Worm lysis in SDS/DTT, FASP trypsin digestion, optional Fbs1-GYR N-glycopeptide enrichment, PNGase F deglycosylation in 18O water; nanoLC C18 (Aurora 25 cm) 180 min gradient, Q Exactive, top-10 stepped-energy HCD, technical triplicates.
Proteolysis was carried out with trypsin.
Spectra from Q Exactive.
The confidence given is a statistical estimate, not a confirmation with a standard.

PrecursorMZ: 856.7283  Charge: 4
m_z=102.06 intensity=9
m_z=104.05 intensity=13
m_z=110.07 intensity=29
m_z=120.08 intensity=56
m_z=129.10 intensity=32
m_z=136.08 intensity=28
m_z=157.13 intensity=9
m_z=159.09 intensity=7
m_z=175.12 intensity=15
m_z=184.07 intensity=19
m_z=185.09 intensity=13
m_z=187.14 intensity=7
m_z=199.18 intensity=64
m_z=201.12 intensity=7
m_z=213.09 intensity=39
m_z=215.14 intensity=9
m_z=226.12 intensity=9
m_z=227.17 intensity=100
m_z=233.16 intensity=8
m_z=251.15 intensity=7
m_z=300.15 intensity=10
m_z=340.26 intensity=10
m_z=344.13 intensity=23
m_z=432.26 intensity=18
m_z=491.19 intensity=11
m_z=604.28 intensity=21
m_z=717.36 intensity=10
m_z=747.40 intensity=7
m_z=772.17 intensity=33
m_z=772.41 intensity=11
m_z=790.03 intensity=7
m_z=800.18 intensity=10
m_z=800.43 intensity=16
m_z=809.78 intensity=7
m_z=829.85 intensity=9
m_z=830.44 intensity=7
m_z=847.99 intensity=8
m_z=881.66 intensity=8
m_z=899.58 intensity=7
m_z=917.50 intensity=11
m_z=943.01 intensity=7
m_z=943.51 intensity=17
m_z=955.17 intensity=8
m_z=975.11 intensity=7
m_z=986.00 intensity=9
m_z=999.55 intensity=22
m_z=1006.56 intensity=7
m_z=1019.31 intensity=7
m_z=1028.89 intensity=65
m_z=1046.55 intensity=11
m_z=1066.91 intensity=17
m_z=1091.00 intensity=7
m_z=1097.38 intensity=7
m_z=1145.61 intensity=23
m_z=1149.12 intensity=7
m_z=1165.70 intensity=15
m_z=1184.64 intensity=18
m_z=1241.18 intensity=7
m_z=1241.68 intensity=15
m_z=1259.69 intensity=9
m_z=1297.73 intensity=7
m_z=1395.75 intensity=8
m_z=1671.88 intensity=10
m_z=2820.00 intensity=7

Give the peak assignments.
102.06 imm E; 104.05 imm M; 110.07 imm H; 120.08 imm F; 175.12 y1; 185.09 internal-PD-CO; 187.14 internal-LT-CO; 199.18 a2; 201.12 internal-TV; 213.09 internal-PD; 215.14 internal-LT; 227.17 b2; 251.15 internal-HI; 300.15 internal-LAD; 340.26 b3; 344.13 internal-PDM; 432.26 y3; 491.19 internal-PDMF; 604.28 internal-PDMFL; 717.36 internal-PDMFLL; 747.40 y6; 800.18 y28++++; 800.43 y28++++ iso1; 830.44 b7; 917.50 y8; 943.01 y16++; 999.55 y17++; 1028.89 y27+++; 1046.55 y9; 1145.61 y10; 1149.12 y20++; 1184.64 y21++; 1241.18 y22++; 1241.68 y11-NH3; 1297.73 y23++; 1395.75 y12

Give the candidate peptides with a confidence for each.
ILIPDMFLLADAILTIFQHIVEGLTVDKER (prob. 99%)